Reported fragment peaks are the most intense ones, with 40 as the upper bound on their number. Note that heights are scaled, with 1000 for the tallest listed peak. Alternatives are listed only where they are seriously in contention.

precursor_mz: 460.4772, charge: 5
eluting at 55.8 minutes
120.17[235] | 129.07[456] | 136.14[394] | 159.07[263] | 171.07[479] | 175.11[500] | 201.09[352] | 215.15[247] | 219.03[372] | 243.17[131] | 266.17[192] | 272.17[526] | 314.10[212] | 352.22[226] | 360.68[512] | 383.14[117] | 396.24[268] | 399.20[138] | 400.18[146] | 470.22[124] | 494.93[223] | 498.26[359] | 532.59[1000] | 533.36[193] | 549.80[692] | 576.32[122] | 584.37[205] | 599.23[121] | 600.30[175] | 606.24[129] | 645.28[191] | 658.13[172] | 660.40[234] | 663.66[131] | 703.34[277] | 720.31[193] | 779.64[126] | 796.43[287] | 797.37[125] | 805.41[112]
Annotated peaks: [(175.11, "y1 +R"), (272.17, "y2 +P"), (400.18, "y3 +Q"), (600.30, "y5 +SL"), (796.43, "y7 +PV"), (314.10, "b3 +IAE"), (383.14, "y3-NH3"), (399.20, "a4 or y7++"), (797.37, "y7 isotope")]
Sequence: IAELLEEVKLVHKPVSLQPR [90%]
Calculated mass: 2297.3471 Da | Mass error: +1.1 ppm | Cleavages seen: 6 of 19 | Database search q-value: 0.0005 | Neutral mass: 2297.350 Da | Stretches of unproven order: I1-E3, L4-K13, P14-V15, S16-L17

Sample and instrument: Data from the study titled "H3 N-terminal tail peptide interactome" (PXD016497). Taxonomy: Xenopus laevis. Experimental condition: material: egg extract; extract: biotinylated H3.3 N-terminal tail peptide pull-down, streptavidin beads. Enzymatic digestion was performed using trypsin. The peptide ions were fragmented by HCD; the mass spectrometer was Orbitrap Fusion. Fragment tolerance: 0.5 m/z.